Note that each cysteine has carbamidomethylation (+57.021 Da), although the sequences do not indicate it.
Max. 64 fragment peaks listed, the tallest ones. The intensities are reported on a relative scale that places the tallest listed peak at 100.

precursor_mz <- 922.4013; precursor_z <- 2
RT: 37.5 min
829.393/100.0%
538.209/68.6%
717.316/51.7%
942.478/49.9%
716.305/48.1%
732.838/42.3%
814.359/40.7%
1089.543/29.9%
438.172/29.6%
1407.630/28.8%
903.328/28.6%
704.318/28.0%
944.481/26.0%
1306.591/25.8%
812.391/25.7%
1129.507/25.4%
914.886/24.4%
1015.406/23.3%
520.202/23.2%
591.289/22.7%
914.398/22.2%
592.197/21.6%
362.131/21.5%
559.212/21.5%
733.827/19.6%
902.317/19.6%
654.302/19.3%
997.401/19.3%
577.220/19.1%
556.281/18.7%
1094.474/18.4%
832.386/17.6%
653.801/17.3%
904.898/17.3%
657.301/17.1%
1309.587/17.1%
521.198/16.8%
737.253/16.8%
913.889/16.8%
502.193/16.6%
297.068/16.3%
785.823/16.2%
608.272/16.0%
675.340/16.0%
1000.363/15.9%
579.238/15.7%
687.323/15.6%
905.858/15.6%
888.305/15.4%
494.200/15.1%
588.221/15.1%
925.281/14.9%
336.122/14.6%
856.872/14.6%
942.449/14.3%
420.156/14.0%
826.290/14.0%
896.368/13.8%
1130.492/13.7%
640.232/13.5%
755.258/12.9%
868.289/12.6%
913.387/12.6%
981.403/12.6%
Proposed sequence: N[Deamidated]TYGTGCFLLCNTGHK, very strong
Modifications: deamidation on N1
Molecular formula: C78H118N22O26S2
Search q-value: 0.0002
Stretches of unproven order: N1-T2, G6-C7, N12-K16
Marked peaks: 362.131 b3-H2O | 520.202 b5-H2O | 538.209 b5 | 556.281 y5 | 577.220 b6-H2O | 653.801 y11 2+ | 654.302 y11 2+ M+1 | 704.318 y12 2+ | 716.305 y6 | 732.838 y13 2+ | 737.253 b7-H2O | 755.258 b7 | 814.359 y14 2+ | 829.393 y7 | 902.317 b8 | 913.387 p-H2O 2+ | 913.889 p-NH3 2+ | 914.398 p-NH3 2+ M+1 | 942.478 y8 | 997.401 b9-H2O | 1015.406 b9 | 1089.543 y9 | 1306.591 y11 | 1407.630 y12

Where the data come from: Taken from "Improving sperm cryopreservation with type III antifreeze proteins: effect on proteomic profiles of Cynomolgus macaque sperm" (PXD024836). The study asks how antifreeze protein III (AFP III) protects cynomolgus macaque sperm during cryopreservation. Sperm proteomes of three groups were compared: fresh sperm, sperm frozen-thawed without AFP III, and sperm frozen-thawed with 0.1 µg/ml AFP III. Protein digestion was performed with trypsin. The spectra were recorded on timsTOF Pro.